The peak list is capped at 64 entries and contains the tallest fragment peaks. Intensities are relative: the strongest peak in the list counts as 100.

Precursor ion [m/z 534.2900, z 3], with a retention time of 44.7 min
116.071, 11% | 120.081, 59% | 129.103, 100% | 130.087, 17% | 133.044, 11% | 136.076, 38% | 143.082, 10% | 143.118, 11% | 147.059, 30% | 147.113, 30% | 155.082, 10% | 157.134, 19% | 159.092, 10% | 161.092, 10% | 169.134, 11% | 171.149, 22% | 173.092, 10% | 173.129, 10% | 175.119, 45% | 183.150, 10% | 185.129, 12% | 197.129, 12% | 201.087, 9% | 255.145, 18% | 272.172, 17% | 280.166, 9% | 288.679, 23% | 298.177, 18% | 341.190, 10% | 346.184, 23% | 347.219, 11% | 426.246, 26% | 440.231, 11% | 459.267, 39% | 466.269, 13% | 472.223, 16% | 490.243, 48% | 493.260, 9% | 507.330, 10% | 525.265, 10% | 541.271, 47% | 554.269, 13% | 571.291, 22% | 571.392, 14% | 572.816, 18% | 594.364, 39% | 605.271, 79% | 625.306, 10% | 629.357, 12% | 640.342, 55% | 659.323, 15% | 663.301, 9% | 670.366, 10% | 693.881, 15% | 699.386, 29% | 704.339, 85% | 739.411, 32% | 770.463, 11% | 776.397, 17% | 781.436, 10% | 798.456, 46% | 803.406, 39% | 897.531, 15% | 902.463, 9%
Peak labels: 704.34 y6+, 605.27 y5+, 640.34 y6-CH4SO+, 490.24 y4+, 541.27 y5-CH4SO+, 798.46 b7+, 175.12 y1+, 803.41 y7+, 739.41 y7-CH4SO+, 699.39 b6+, 426.25 y4-CH4SO+, 571.29 internal PVTC[Propionamide]V, 255.15 y2-NH3+, 298.18 internal PVT, 272.17 y2+, 472.22 internal PVTC[Propionamide], 897.53 b8+, 770.46 a7+, 507.33 b5-H2O+, 781.44 b7-NH3+, 341.19 b6-H2O++, 280.17 internal PVT-H2O
Rank 1: KVPVTC[Propionamide]VVVDAM[Oxidation]PR (moderate)
Neutral mass: 1599.848 Da

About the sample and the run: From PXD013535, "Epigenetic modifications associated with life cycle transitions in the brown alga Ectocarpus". Sampled organism(s): Ectocarpus siliculosus. Experimental condition: strain: Ec32; material: histones from isolated nuclei; extract: acid-extracted histones, SDS-PAGE gel band, protease digest. Enzyme: trypsin. Instrument: Q Exactive HF-X, HCD.